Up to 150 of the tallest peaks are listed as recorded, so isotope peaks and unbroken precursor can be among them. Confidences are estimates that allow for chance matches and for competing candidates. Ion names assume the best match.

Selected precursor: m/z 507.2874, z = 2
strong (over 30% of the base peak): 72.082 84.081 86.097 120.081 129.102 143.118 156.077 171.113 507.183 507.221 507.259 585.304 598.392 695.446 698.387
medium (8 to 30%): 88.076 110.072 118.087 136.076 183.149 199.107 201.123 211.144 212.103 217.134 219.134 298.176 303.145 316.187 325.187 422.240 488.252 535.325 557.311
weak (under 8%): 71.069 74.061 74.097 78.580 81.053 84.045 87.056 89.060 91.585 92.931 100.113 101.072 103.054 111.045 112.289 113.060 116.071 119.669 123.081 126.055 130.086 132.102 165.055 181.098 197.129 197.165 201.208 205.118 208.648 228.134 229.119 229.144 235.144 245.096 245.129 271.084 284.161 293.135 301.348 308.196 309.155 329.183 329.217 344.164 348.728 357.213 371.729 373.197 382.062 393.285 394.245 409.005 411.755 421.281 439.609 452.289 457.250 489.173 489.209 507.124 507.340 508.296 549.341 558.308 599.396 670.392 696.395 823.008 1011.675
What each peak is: 118.09 y1 +V | 219.13 y2 +T | 316.19 y3 +P | 211.14 b2 +LP | 308.20 b3 +P | 422.24 b4 +N | 535.33 b5 +L | 698.39 b6 +Y | 201.12 y2-H2O | 298.18 y3-H2O | 183.15 a2 | 394.25 a4 | 670.39 a6 | 309.16 int PPN | 325.19 int PNL | 488.25 int PNLY | 585.30 int PPNLY | 72.08 Imm-V | 74.06 Imm-T | 86.10 Imm-L/I | 87.06 Imm-N | 136.08 Imm-Y
Best hit: LPPNLYPTV - firm
Modified residues: none; Chemical formula: C49H76N10O13; Bond coverage: 7 of 8; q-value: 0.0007; Protein: Ran-binding protein 9 (RANBP9, Q96S59); Residues: 308-316; Observed mass: 1012.560 Da; Residues whose order the peaks leave open: L1-P2

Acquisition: The sample comes from Homo sapiens. The sample: material: ovarian tumor tissue; clinical group: high-grade serous ovarian carcinoma; extract: MHC class I immunoprecipitated peptides (W6/32). The peptides under study were measured in the absence of a protease digestion step. Recorded on Q Exactive HF.